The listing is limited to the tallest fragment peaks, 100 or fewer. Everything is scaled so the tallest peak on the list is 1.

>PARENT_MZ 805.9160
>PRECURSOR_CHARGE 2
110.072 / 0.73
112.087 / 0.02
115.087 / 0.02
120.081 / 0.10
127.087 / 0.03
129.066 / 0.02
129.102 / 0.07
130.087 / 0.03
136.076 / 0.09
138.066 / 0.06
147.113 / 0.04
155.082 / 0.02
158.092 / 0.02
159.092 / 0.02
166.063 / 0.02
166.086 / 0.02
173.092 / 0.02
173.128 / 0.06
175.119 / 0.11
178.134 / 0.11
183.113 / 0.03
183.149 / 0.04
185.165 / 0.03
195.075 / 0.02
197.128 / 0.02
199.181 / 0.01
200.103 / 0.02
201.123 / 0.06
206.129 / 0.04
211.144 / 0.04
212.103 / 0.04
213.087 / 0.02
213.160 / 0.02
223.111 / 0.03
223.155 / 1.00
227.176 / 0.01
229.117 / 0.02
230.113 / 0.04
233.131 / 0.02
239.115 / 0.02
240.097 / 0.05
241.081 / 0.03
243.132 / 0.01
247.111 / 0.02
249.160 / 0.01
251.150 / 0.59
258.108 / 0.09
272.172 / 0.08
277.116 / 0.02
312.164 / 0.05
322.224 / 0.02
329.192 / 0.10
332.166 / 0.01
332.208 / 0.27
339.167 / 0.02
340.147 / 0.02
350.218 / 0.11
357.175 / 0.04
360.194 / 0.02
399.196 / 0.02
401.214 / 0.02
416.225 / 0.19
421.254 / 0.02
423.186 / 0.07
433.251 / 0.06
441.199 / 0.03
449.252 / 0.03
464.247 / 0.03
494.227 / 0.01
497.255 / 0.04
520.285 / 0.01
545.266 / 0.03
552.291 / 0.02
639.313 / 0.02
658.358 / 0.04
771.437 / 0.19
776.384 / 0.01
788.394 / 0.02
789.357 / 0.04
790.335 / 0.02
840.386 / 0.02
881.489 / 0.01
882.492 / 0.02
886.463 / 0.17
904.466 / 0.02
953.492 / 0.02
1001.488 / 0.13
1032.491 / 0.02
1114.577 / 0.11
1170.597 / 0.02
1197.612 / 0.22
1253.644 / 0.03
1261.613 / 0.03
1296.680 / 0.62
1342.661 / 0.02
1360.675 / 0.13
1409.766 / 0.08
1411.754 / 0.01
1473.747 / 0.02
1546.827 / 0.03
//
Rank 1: HIVM(+15.99)IDDLLESPGR
Posterior probability: 99%
Formula: C69H115N19O23S; Calculated mass: 1609.8134 Da; Backbone bonds with an ion: 12 of 13; Neutral mass: 1609.817 Da
Ion assignments: 175.119 = y1 +R | 329.192 = y3 +PG | 416.225 = y4 +S | 545.266 = y5 +E | 658.358 = y6 +L | 771.437 = y7 +L | 886.463 = y8 +D | 1001.488 = y9 +D | 1114.577 = y10 +I | 1261.613 = y11 +M(+15.99) | 1360.675 = y12 +V | 1473.747 = y13 +I | 251.150 = b2 +HI | 350.218 = b3 +V | 497.255 = b4 +M(+15.99) | 840.386 = b7 +IDD | 158.092 = y1-NH3 | 312.164 = y3-NH3 | 399.196 = y4-NH3 | 1197.612 = y11-CH4SO | 1296.680 = y12-CH4SO | 1342.661 = y12-H2O | 1409.766 = y13-CH4SO | 332.208 = b3-H2O | 223.155 = a2 | 322.224 = a3 | 127.087 = internal-PG-CO | 155.082 = internal-PG | 185.165 = internal-IV-CO | 199.181 = internal-LL-CO | 201.123 = internal-ID-CO | 213.160 = internal-IV | 227.176 = internal-LL | 229.117 = internal-ID | 243.132 = internal-LE | 247.111 = internal-VM(+15.99) | 360.194 = internal-IVM(+15.99) | 110.072 = imm H | 112.087 = imm R-NH3

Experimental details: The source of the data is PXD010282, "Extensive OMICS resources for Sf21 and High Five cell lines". Species listed for the study: Spodoptera frugiperda and Trichoplusia ni. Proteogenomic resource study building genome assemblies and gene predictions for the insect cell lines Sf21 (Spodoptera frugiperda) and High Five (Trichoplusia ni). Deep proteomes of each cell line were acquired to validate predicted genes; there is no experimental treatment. Sample conditions: strain: Sf21; material: cells; extract: tryptic peptides, high pH reversed-phase prefractionated; method: MaxQuant Andromeda peak list, HCD FTMS. The protease used was trypsin. The software merged each recognised isotope cluster into one peak at charge 1.